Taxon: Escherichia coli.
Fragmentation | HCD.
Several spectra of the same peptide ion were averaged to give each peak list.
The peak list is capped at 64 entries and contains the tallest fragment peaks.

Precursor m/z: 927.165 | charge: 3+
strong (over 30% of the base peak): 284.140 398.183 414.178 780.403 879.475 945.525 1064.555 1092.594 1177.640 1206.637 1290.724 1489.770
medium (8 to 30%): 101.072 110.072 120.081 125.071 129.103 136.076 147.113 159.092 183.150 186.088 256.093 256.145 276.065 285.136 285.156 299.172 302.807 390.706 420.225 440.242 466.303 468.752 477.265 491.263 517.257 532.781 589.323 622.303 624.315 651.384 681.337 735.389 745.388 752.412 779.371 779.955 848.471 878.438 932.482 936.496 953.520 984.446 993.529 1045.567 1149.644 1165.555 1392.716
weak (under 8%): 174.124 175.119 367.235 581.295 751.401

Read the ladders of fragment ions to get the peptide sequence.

The precursor m/z of 927.165 at charge 3+ translates to a neutral mass of 2778.473 Da.

Beginning at water plus a proton (19.018), read the y ions from the C-terminus:
y1 147.113: +128.095 = K
y3 420.225: +273.112 = maybe S + W; order not shown
y4 491.263: +71.038 = A
y5 622.303: +131.040 = M
y6 735.389: +113.086 = L/I
y7 848.471: +113.082 = L/I
y8 945.525: +97.054 = P
y9 1092.594: +147.069 = F
y10 1206.637: +114.043 = N
y11 1392.716: +186.079 = W
y12 1489.770: +97.054 = P
Subtract the last y ion from the whole peptide (MH+): 1289.71 = a gap, left open

b series, read from the N-terminus, beginning at a proton (1.007):
b2 285.136: +284.129 = maybe F + H; order not shown
b3 414.178: +129.042 = E
b5 624.315: +210.137 = maybe L/I + P; order not shown
b6 681.337: +57.022 = G
b7 780.403: +99.066 = V
b8 879.475: +99.072 = V
b9 936.496: +57.021 = G
b10 1064.555: +128.059 = Q
b11 1177.640: +113.085 = L/I
b12 1290.724: +113.084 = L/I

These steps get as far as <gap 284.129>E<gap 210.137>GVVGQLLPWNFPLLMA<gap 273.112>K, leaving the gaps open. Read L as L or I.

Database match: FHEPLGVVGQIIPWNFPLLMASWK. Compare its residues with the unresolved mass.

The gap of 284.129 is FH, calculated 284.127.
The gap of 210.137 is PL, calculated 210.137.
The gap of 273.112 is SW, calculated 273.111.
Its calculated mass is 2778.472 Da, and the precursor gives 2778.473.

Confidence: very strong
Assignments: 101.072 imm(Q) | 110.072 imm(H) | 120.081 imm(F) | 129.103 y1-H2O | 147.113 y1 | 159.092 imm(W) | 186.088 internal GQ | 256.145 internal PW-CO | 284.140 internal PW | 285.136 b2 | 285.156 internal VGQ | 299.172 internal GQI | 367.235 internal PLGV | 390.706 b7++ | 398.183 internal PWN | 414.178 b3 | 420.225 y3 | 440.242 b8++ | 466.303 internal PLGVV | 468.752 b9++ | 491.263 y4 | 532.781 b10++ | 589.323 b11++ | 622.303 y5 | 624.315 b5 | 681.337 b6 | 735.389 y6 | 745.388 y12++ | 752.412 a7 | 780.403 b7 | 848.471 y7 | 879.475 b8 | 936.496 b9 | 945.525 y8 | 1064.555 b10 | 1092.594 y9 | 1149.644 a11 | 1177.640 b11 | 1206.637 y10 | 1290.724 b12 | 1392.716 y11 | 1489.770 y12